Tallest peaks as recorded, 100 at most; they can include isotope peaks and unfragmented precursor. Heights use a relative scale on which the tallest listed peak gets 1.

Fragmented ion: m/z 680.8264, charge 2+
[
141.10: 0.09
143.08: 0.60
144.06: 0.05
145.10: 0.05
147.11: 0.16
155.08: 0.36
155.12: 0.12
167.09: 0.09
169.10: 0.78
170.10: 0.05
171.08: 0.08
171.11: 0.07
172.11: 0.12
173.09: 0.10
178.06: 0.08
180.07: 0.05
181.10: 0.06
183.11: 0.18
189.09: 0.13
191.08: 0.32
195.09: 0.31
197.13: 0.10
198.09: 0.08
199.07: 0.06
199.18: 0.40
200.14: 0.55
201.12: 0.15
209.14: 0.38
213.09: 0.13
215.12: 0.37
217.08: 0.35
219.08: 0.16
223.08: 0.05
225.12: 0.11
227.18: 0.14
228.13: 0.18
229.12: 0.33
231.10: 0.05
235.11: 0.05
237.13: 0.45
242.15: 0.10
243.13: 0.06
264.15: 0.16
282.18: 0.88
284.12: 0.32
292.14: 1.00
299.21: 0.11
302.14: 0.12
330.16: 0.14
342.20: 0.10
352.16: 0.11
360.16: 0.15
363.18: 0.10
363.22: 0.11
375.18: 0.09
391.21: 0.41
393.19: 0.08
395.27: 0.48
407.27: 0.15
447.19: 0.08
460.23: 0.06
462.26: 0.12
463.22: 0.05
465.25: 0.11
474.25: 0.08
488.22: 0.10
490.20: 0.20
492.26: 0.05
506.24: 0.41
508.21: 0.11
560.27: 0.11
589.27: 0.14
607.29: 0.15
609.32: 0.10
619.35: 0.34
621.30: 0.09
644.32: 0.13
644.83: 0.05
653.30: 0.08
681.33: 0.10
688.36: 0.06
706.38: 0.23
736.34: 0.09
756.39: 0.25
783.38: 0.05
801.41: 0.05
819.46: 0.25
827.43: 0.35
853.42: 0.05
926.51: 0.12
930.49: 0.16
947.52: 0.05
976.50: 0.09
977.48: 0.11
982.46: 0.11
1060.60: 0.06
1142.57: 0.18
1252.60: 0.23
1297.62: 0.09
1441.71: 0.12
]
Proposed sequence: SMSEVAFFVSEK - 0.90
Elemental formula: C61H93N13O20S
Theoretical neutral mass: 1359.6381 Da
Mass error: +0.1 ppm
Intensity explained: 10%
Backbone bonds with an ion: 8 of 11
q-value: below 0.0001
Protein: Winged helix-turn-helix DNA-binding family protein (BG04_1938, A0A0B6ALP3)
Protein positions: 116-127
Organism: Priestia megaterium
Explained peaks:
147.11: y1
363.18: y3
462.26: y4
609.32: y5
756.39: y6
827.43: y7
926.51: y8
1142.57: y10
219.08: b2
191.08: a2

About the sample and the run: Source species: Priestia megaterium NBRC 15308 = ATCC 14581. Conditions of this sample: strain: NBRC 15308 (ATCC 14581). Protease used: trypsin. The spectra were recorded on Q Exactive.